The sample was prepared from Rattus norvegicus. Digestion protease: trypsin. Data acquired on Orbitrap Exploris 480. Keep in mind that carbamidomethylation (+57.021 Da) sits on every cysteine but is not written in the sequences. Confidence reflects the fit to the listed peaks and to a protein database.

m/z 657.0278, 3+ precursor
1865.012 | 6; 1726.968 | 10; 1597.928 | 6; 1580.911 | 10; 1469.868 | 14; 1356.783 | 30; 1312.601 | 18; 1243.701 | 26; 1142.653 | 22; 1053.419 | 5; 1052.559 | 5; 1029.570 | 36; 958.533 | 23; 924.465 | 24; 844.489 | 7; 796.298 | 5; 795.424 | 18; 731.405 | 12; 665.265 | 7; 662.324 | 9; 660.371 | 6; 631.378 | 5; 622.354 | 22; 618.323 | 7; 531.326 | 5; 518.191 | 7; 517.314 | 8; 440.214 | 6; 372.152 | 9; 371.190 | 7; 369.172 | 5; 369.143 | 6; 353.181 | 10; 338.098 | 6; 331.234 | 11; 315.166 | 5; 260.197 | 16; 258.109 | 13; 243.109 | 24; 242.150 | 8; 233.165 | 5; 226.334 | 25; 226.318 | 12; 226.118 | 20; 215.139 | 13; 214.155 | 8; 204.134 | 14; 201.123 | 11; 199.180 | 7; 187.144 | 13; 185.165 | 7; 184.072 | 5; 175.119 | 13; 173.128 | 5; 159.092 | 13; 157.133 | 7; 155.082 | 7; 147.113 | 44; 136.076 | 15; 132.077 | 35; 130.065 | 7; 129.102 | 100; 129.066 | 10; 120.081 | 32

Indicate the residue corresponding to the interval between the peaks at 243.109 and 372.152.
Observed 129.043, residue mass 129.043, matched to glutamate (E).

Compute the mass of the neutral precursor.
By the relation M = (m/z − 1.00728) × 3, M is 1968.062 Da.

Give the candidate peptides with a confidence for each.
NQEQLLTLANILREEGK [99%]

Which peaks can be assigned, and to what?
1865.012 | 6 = none; 1726.968 | 10 = y15; 1597.928 | 6 = y14; 1580.911 | 10 = y14-NH3; 1469.868 | 14 = y13; 1356.783 | 30 = y12; 1312.601 | 18 = none; 1243.701 | 26 = y11; 1142.653 | 22 = y10; 1053.419 | 5 = none; 1052.559 | 5 = none; 1029.570 | 36 = y9; 958.533 | 23 = y8; 924.465 | 24 = none; 844.489 | 7 = y7; 796.298 | 5 = none; 795.424 | 18 = none; 731.405 | 12 = y6; 665.265 | 7 = none; 662.324 | 9 = none; 660.371 | 6 = none; 631.378 | 5 = none; 622.354 | 22 = y11++; 618.323 | 7 = y5; 531.326 | 5 = none; 518.191 | 7 = none; 517.314 | 8 = none; 440.214 | 6 = none; 372.152 | 9 = b3; 371.190 | 7 = int EQL; 369.172 | 5 = none; 369.143 | 6 = none; 353.181 | 10 = int EQL-H2O; 338.098 | 6 = none; 331.234 | 11 = none; 315.166 | 5 = y3-H2O; 260.197 | 16 = none; 258.109 | 13 = none; 243.109 | 24 = b2; 242.150 | 8 = none; 233.165 | 5 = none; 226.334 | 25 = none; 226.318 | 12 = none; 226.118 | 20 = none; 215.139 | 13 = none; 214.155 | 8 = none; 204.134 | 14 = y2; 201.123 | 11 = none; 199.180 | 7 = none; 187.144 | 13 = none; 185.165 | 7 = none; 184.072 | 5 = none; 175.119 | 13 = none; 173.128 | 5 = none; 159.092 | 13 = none; 157.133 | 7 = none; 155.082 | 7 = none; 147.113 | 44 = y1; 136.076 | 15 = none; 132.077 | 35 = none; 130.065 | 7 = none; 129.102 | 100 = y1-H2O; 129.066 | 10 = none; 120.081 | 32 = none

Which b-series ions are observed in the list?
b2 and b3.

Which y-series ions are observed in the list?
y1, y2, y5, y6, y7, y8, y9, y10, y11, y12, y13, y14 and y15.